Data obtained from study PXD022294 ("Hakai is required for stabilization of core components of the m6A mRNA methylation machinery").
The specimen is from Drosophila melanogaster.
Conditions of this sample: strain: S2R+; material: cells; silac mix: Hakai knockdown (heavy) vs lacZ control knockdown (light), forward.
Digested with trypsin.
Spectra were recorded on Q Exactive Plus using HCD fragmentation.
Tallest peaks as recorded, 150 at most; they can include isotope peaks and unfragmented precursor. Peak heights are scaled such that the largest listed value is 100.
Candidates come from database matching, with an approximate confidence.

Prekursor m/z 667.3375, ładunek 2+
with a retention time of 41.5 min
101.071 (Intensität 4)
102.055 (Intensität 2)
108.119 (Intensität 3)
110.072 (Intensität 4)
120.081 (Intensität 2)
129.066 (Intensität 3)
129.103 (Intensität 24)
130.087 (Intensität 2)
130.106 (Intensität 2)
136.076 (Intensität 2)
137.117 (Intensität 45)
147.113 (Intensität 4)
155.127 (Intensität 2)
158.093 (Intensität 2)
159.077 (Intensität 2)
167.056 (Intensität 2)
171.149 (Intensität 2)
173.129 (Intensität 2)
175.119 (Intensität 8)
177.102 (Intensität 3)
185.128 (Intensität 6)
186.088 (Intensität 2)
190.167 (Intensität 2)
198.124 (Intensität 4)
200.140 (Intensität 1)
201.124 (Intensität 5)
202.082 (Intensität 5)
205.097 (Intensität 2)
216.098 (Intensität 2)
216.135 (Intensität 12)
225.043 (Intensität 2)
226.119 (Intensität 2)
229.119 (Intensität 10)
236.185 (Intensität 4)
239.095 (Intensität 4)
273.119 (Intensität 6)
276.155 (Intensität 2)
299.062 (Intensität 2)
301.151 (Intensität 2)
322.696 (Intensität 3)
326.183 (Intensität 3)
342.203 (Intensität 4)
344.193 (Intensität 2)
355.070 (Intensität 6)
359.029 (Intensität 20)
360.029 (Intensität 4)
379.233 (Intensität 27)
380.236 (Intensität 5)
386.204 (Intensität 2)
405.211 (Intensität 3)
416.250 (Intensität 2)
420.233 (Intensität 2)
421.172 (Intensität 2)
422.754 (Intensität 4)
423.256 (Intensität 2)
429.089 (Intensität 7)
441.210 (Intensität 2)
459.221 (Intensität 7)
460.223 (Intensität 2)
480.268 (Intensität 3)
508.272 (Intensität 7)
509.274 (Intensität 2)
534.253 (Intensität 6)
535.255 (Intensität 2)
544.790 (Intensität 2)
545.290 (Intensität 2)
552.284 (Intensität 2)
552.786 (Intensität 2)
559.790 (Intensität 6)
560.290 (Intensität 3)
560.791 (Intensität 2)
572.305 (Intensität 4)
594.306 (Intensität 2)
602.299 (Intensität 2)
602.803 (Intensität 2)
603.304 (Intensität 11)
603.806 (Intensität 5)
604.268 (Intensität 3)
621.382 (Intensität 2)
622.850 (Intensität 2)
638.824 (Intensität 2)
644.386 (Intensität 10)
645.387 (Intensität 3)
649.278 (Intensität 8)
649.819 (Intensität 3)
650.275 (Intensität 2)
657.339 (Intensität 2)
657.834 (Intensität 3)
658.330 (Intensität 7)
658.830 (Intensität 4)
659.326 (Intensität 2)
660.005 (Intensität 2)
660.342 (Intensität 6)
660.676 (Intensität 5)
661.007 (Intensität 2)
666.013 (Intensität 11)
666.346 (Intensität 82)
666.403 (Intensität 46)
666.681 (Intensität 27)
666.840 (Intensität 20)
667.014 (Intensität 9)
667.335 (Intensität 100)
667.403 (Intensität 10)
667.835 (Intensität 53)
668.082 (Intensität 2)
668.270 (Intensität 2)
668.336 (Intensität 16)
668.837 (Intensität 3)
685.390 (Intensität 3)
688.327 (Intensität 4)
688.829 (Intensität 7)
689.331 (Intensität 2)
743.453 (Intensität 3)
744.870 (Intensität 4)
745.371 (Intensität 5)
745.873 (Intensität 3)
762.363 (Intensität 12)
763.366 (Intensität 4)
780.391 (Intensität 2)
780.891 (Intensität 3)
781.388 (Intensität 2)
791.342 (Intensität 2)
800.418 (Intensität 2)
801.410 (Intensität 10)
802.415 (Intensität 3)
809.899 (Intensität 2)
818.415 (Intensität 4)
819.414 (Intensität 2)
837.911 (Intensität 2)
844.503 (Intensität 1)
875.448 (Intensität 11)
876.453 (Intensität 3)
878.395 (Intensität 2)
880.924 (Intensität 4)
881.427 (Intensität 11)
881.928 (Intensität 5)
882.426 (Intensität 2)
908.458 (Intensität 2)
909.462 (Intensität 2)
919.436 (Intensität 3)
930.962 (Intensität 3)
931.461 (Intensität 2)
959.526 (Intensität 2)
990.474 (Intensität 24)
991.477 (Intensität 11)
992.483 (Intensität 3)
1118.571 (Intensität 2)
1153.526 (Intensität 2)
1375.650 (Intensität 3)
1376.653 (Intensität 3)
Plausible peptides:
* GASKDILN(deam)ETER - confident, 99%
Elemental formula: C54H92N16O23
Mass error: +6.2 ppm
Cleavages seen: 10 of 11
Assigned peaks:
m/z 667.34: precursor++
m/z 667.84: precursor++ isotope
m/z 990.47: y(8)+
m/z 668.34: precursor++ 2nd isotope
m/z 762.36: y(6)+
m/z 603.30: y(10)++
m/z 875.45: y(7)+
m/z 991.48: y(8)+ isotope
m/z 649.28: y(5)+
m/z 175.12: y(1)+
m/z 658.33: precursor-H2O++
m/z 459.22: b(5)+
m/z 534.25: y(4)+
m/z 559.79: y(9)++
m/z 603.81: y(10)++ isotope
m/z 572.31: b(6)+
m/z 658.83: precursor-H2O++ isotope
m/z 342.20: int. DIL
m/z 101.07: a(2)+
m/z 763.37: y(6)+ isotope
m/z 668.84: precursor++ 3rd isotope
m/z 326.18: b(4)-H2O+
m/z 992.48: y(8)+ 2nd isotope
m/z 560.29: y(9)++ isotope
m/z 876.45: y(7)+ isotope
m/z 405.21: y(3)+
m/z 685.39: b(7)+
m/z 129.07: b(2)+
m/z 441.21: b(5)-H2O+
m/z 102.06: imm. E
m/z 659.33: precursor-H2O++ 2nd isotope
m/z 216.10: b(3)+
m/z 638.82: y(11)++
m/z 535.26: y(4)+ isotope
m/z 560.79: y(9)++ 2nd isotope
m/z 1118.57: y(9)+
m/z 344.19: b(4)+
m/z 594.31: y(10)-H2O++
m/z 158.09: y(1)-NH3+
m/z 460.22: b(5)+ isotope
m/z 800.42: b(8)+